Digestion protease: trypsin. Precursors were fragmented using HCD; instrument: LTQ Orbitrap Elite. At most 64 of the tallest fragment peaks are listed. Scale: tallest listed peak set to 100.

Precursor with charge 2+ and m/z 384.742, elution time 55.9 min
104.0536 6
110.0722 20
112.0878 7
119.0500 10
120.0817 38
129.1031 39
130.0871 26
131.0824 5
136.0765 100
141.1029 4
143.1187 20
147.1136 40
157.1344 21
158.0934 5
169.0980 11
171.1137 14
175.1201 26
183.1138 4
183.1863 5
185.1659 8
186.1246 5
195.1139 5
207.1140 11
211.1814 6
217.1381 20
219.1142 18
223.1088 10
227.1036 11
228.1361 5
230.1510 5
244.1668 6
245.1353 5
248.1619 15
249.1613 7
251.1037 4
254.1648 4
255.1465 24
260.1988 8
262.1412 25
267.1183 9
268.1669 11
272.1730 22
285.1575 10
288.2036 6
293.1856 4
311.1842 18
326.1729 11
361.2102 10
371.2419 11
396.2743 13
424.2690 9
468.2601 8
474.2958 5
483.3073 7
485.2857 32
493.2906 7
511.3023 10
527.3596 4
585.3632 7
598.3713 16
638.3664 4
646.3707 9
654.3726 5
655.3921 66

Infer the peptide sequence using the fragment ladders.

The neutral mass is 767.469 Da for the 2+ precursor at m/z 384.742.

y series read C-terminus first; origin at water plus a proton (19.018):
y1 175.1201: +156.1023 = R
y2 272.1730: +97.0529 = P
y3 371.2419: +99.0689 = V
y4 485.2857: +114.0438 = N
y5 598.3713: +113.0856 = L/I
y6 655.3921: +57.0208 = G
From the final y ion to the full peptide (MH+): 113.08 = L/I

Result: LGLNVPR, 767.465 Da (calculated). These steps cannot tell L from I.

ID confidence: 99%
Marked peaks: 175.1201 y1; 272.1730 y2; 371.2419 y3; 485.2857 y4; 598.3713 y5; 655.3921 y6; 171.1137 b2; 158.0934 y1-NH3; 255.1465 y2-NH3; 468.2601 y4-NH3; 638.3664 y6-NH3; 143.1187 a2; 285.1575 int(GLN); 112.0878 R-NH3 immonium
Probable co-eluting peptide: RPGLSYLVDK, charge 3, m/z 383.22; its peaks: 147.1136 y1; 254.1648 b2; 262.1412 y2; 311.1842 b3; 361.2102 y3; 424.2690 b4; 474.2958 y4; 511.3023 b5